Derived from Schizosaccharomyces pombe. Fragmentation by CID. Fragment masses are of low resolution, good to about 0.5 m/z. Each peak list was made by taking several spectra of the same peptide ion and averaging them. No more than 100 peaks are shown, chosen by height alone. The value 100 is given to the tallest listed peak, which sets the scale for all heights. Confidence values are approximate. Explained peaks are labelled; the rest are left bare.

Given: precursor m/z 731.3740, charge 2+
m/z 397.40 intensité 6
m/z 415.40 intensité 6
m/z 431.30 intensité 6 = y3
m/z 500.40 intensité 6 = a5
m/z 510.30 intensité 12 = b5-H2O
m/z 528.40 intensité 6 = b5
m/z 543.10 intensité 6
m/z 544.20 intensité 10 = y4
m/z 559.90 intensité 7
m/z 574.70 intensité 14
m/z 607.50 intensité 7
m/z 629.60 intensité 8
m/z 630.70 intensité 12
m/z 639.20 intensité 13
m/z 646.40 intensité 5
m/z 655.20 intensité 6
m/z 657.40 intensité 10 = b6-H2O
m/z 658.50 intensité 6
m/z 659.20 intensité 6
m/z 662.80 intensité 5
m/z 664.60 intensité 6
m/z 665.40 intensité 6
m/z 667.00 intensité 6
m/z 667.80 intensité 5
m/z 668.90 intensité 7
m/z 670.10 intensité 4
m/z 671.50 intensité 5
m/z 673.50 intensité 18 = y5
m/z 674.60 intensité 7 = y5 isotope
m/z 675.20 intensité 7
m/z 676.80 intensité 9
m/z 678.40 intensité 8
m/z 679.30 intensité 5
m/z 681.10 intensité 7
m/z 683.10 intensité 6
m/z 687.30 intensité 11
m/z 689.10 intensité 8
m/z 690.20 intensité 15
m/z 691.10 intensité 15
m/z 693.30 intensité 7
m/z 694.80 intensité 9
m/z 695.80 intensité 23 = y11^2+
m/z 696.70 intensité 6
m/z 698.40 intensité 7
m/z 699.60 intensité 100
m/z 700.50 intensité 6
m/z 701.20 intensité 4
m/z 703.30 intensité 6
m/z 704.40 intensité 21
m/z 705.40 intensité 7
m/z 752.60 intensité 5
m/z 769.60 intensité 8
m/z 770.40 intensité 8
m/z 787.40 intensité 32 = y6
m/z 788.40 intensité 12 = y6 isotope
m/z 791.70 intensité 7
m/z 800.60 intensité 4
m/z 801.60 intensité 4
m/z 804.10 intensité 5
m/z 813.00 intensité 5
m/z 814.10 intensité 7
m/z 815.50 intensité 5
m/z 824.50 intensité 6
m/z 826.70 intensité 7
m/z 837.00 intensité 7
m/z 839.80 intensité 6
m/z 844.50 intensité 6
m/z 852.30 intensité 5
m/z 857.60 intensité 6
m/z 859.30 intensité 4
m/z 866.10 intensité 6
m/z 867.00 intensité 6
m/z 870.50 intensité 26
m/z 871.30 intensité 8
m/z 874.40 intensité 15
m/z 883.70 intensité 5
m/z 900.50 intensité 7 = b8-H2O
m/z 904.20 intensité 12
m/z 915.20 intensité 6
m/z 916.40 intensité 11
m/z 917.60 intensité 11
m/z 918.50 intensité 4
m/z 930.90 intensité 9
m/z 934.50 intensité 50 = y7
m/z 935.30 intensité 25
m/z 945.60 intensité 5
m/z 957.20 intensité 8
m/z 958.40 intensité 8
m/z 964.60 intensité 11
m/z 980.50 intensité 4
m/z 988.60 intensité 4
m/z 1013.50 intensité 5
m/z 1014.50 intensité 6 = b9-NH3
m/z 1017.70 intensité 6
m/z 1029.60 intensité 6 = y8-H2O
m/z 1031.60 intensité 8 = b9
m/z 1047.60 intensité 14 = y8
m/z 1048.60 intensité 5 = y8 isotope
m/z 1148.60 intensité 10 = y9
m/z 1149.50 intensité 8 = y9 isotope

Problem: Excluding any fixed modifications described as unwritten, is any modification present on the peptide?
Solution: Yes, this peptide carries oxidation on M10.

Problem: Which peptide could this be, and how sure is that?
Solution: ALETLFNELM[Oxidation]HK (confidence 0.99)

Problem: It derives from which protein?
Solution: Mannose-6-phosphate isomerase (pmi40, O43014), residues 179 to 190.